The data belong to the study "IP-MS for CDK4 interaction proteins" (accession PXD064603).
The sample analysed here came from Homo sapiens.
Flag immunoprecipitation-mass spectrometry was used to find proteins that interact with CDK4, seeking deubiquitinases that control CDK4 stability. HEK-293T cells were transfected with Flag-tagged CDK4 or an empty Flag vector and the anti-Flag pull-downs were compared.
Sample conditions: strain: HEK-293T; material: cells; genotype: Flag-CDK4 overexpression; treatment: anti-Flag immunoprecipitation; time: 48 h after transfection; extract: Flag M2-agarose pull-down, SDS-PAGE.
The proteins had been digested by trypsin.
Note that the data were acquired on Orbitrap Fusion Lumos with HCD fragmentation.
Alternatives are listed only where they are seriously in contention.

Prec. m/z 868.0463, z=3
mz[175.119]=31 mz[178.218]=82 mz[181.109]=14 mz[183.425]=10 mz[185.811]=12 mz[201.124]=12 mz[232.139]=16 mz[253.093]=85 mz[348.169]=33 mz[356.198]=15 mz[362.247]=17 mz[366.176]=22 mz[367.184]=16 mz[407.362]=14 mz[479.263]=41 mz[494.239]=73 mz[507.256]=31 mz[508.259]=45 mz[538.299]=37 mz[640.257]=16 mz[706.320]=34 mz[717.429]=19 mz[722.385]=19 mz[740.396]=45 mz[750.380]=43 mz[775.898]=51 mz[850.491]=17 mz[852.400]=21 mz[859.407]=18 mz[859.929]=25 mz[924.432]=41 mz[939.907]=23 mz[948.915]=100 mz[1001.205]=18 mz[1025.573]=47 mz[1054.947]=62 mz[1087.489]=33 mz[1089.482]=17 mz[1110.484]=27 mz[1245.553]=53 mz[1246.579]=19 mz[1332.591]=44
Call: HDLQPDPGDGTHSSAYC[+71.0371]PDYTVR - 0.90
PTMs: propionamide on C17
Monoisotopic mass: 2601.1190 Da
Error: -0.8 ppm
Intensity explained: 55%
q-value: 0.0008
Protein match: Metal transporter CNNM3 (CNNM3, Q8NE01)
Species: Homo sapiens
Order taken from the database: H1-D2, P5-D6, P7-H12, S14-A15, P18-D19, Y20-V22
Ion assignments:
175.119 y(1)
201.124 internal TV
253.093 b(2)
348.169 b(3)-H2O
366.176 b(3)
367.184 y(6)-NH3++
494.239 b(4)
538.299 y(4)
706.320 b(6)
750.380 y(6)
924.432 y(7)
939.907 y(17)-H2O++
948.915 y(17)++
1054.947 y(19)++
1087.489 y(8)
1110.484 y(20)-NH3++
1245.553 y(10)
1332.591 y(11)